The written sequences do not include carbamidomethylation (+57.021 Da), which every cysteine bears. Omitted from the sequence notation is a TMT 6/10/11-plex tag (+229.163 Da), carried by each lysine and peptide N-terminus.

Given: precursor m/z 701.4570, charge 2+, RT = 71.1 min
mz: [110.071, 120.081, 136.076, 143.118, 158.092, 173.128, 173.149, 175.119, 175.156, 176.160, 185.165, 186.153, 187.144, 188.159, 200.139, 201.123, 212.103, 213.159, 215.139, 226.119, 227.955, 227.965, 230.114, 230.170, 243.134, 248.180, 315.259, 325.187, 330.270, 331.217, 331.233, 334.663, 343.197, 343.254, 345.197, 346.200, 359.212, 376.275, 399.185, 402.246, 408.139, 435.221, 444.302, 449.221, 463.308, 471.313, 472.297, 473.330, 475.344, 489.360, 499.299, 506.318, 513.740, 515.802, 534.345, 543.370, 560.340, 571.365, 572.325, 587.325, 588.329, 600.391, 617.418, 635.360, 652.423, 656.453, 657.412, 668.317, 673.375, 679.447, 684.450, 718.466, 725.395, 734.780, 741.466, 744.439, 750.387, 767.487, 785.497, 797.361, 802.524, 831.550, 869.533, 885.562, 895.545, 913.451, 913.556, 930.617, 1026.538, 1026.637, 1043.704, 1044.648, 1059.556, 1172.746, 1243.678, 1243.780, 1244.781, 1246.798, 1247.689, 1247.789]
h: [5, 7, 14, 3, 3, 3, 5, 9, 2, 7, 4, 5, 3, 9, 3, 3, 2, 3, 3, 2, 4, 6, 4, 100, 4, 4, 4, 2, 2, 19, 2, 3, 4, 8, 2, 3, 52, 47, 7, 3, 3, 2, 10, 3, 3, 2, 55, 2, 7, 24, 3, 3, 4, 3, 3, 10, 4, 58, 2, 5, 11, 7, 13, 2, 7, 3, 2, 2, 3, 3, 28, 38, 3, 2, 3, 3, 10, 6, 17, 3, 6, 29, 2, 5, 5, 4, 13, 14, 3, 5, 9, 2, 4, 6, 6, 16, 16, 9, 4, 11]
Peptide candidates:
* ELVITQLK 99%
Modifications: only the fixed ones
Formula: C59[13C]8H118N12[15N]2O17
Calculated monoisotopic mass: 1400.9008 Da
Precursor mass error: -1.0 ppm
Bond coverage: 7 of 7
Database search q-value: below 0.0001
Assigned peaks: 376.275 is y1, 489.360 is y2, 617.418 is y3, 718.466 is y4, 831.550 is y5, 930.617 is y6, 1043.704 is y7, 359.212 is b1, 472.297 is b2, 571.365 is b3, 684.450 is b4, 785.497 is b5, 913.556 is b6, 1026.637 is b7, 600.391 is y3-NH3, 767.487 is b5-H2O, 895.545 is b6-H2O, 331.217 is a1, 444.302 is a2, 543.370 is a3, 656.453 is a4, 885.562 is a6, 185.165 is int LV-CO, 187.144 is int IT-CO, 212.103 is int TQ-H2O, 213.159 is int LV, 215.139 is int IT, 230.114 is int TQ, 325.187 is int ITQ-H2O, 343.197 is int ITQ, 230.170 is tag ion

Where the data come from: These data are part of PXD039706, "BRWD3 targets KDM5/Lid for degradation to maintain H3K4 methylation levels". Organism: Drosophila melanogaster. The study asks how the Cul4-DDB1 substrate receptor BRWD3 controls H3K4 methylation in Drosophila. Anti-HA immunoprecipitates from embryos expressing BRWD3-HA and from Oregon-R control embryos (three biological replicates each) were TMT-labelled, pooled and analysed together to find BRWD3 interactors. The sample: material: embryos; time: 18-24 h after egg laying; extract: anti-HA immunoprecipitation; mixed conditions: BRWD3-HA IP and Oregon-R control IP, 3 replicates each. Proteins were subjected to digestion with trypsin. Instrument: Orbitrap Fusion, HCD.